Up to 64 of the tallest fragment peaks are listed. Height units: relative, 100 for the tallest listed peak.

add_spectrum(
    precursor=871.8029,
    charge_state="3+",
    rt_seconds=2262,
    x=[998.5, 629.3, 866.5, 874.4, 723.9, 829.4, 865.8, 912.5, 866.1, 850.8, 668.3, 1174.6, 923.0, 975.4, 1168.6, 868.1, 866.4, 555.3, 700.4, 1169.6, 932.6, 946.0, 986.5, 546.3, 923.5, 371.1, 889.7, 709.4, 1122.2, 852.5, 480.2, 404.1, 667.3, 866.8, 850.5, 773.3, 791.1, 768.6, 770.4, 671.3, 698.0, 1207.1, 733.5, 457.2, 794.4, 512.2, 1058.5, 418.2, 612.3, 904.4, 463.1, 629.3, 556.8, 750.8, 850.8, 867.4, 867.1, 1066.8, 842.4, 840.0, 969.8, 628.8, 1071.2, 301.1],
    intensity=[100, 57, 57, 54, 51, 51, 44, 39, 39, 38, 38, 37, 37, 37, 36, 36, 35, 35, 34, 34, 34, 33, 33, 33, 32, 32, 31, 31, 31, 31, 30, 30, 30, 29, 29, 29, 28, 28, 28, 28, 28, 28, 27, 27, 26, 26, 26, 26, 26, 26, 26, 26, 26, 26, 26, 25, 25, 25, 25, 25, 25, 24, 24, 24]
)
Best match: EIKNGRLAMTAM(+15.99)LGLEVQSHITGK (0.40) / EIKNGRLAMTAM(+15.99)LGLEVQSHLTGK (0.40) / EIKNGRLAM(+15.99)TAMLGLEVQSHITGK (0.20)
Ions assigned, assuming the first:
  418.2 y4
  555.3 y5
  770.4 y7
  998.5 y9
  1168.6 y11
  750.8 y14++
  866.5 y16++
  1122.2 y21++
  371.1 b3
  667.3 b12++
  723.9 b13++
  923.0 b17++
  986.5 b18++
  794.4 b7-NH3
  457.2 a4
  866.1 precursor-H2O+++

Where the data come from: Source species: Euglena gracilis. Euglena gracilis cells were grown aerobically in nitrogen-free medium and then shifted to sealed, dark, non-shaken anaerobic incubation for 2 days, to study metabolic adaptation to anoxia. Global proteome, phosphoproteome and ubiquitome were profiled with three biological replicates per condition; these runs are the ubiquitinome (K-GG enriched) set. The sample: strain: NIES-48; material: cells; treatment: aerobic; medium: nitrogen-free modified Cramer-Myers medium pH 3.5; extract: K-epsilon-GG ubiquitin remnant peptide enrichment; method: timsTOF HT, 60 min gradient, DDA. Proteolysis was carried out with trypsin. Fragment masses are of low resolution, good to about 0.5 m/z.